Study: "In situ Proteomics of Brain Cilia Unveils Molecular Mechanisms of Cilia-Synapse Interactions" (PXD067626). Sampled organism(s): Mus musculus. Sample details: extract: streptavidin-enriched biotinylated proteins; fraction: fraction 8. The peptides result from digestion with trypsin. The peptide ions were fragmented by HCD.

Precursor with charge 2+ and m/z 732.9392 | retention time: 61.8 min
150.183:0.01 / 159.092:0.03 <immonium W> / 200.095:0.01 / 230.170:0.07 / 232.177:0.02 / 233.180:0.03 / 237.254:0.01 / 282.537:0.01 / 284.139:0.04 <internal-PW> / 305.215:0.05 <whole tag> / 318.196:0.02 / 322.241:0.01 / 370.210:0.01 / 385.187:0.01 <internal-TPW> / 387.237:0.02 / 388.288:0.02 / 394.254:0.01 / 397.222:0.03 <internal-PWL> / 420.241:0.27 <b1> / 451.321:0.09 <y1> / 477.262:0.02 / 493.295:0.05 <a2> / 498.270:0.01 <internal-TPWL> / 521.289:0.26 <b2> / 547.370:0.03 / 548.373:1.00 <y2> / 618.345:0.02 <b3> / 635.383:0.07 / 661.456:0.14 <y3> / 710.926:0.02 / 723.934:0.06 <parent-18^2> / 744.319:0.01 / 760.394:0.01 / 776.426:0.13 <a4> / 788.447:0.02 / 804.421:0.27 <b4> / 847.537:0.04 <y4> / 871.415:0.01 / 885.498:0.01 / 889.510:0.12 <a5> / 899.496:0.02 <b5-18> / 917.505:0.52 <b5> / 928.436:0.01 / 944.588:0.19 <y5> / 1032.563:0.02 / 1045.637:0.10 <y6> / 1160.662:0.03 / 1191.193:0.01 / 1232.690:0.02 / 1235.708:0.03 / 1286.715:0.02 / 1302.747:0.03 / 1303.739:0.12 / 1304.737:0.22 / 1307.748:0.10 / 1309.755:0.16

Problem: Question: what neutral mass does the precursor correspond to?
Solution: 1463.864 Da, where the mass equals 2 times (m/z − 1.00728).

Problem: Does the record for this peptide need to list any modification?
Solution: Yes, list a TMTpro tag on the N-terminus and a TMTpro tag on K7.

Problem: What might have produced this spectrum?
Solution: (+304.21)-DTPWLPK(+304.21)
Confidence: confident

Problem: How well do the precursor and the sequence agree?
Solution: The theoretical value, m/z 732.9389, yields a relative error of +0.3 ppm.

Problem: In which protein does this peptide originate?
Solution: Protein-arginine deiminase type-2 (Padi2, Q08642), residues 166 to 172.